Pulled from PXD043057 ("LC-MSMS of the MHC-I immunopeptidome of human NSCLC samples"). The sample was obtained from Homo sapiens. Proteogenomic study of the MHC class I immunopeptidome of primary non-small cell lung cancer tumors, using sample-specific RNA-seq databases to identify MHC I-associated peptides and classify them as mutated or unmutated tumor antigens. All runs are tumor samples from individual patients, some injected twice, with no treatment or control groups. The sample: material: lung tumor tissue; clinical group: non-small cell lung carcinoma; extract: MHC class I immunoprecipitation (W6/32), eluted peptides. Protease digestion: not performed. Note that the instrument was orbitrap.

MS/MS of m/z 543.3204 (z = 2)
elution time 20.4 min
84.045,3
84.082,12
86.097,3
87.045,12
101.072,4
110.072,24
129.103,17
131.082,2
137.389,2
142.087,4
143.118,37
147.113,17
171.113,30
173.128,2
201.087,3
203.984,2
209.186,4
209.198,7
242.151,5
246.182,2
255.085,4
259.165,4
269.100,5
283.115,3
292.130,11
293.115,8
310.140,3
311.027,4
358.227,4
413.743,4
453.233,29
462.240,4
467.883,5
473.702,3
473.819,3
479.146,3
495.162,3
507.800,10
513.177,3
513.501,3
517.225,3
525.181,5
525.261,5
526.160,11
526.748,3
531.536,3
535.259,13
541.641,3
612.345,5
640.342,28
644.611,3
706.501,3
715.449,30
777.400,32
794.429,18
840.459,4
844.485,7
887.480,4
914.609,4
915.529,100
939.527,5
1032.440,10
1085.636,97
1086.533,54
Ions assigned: 147.113 y1 +K; 246.182 y2 +V; 715.449 y7; 358.227 y7^2+; 844.485 y8 +E; 915.529 y9 +A; 507.800 y10^2+ +V; 171.113 b2 +AV; 242.151 b3 +A; 840.459 b9; 939.527 b10 +V; 129.103 y1-18; 413.743 y8-18^2+; 143.118 a2; 1085.636 precursor; 84.045 Imm-E-18; 84.082 Imm-K-17
Best hit: AVAEGAKNVVK 99%
Modifications: none | Elemental formula: C47H84N14O15 | Calculated mass: 1084.6241 Da | Bond coverage: 6 of 10 | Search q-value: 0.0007 | Protein match: Serine/threonine-protein kinase N3 (PKN3, Q6P5Z2) | Neutral mass: 1084.626 Da | Order not fixed by the main ion series: G5-V9